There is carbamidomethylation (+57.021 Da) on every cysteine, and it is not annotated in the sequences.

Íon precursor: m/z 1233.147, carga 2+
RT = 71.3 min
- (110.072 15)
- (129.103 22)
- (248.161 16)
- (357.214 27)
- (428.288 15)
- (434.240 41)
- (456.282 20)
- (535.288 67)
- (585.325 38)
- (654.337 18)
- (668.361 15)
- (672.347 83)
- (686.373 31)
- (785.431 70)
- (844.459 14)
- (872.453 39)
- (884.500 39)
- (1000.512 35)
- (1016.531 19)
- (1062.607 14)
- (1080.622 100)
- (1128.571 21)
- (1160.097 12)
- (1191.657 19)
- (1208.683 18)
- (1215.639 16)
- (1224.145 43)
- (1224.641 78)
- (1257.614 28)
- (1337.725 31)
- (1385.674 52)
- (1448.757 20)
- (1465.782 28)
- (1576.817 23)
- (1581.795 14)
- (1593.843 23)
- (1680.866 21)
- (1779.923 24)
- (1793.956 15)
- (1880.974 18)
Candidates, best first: {"KLDVETWQQEQPVVLHTWTK": "99%"}
Modified residues: none
From protein: Zinc finger ZZ-type and EF-hand domain-containing protein 1 (ZZEF1, O43149)
Protein positions: 1078-1097
Protein's organism: Homo sapiens
Observed mass: 2464.279 Da
Peak assignments:
- (110.072 15) "immonium H"
- (129.103 22) "y1-H2O"
- (248.161 16) "y2"
- (357.214 27) "b3"
- (428.288 15) "a4"
- (434.240 41) "y3"
- (456.282 20) "b4"
- (535.288 67) "y4"
- (585.325 38) "b5"
- (654.337 18) "y5-H2O"
- (668.361 15) "b6-H2O"
- (672.347 83) "y5"
- (686.373 31) "b6"
- (785.431 70) "y6"
- (844.459 14) "a7"
- (872.453 39) "b7"
- (884.500 39) "y7"
- (1000.512 35) "b8"
- (1016.531 19) "b17²⁺"
- (1062.607 14) "y9-H2O"
- (1080.622 100) "y9"
- (1128.571 21) "b9"
- (1160.097 12) "b19²⁺"
- (1191.657 19) "y10-NH3"
- (1208.683 18) "y10"
- (1215.639 16) "unknown"
- (1224.145 43) "prec-H2O²⁺"
- (1224.641 78) "prec-NH3²⁺"
- (1257.614 28) "b10"
- (1337.725 31) "y11"
- (1385.674 52) "b11"
- (1448.757 20) "y12-NH3"
- (1465.782 28) "y12"
- (1576.817 23) "y13-NH3"
- (1581.795 14) "b13"
- (1593.843 23) "y13"
- (1680.866 21) "b14"
- (1779.923 24) "y14"
- (1793.956 15) "b15"
- (1880.974 18) "y15"

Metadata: The sample is from Homo sapiens. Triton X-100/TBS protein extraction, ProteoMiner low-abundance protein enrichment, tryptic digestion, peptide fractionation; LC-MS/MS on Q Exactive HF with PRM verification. The sample: material: bladder tissue; method: LC-MS/MS, Q Exactive HF. Proteolysis: trypsin. Fragmentation type: HCD.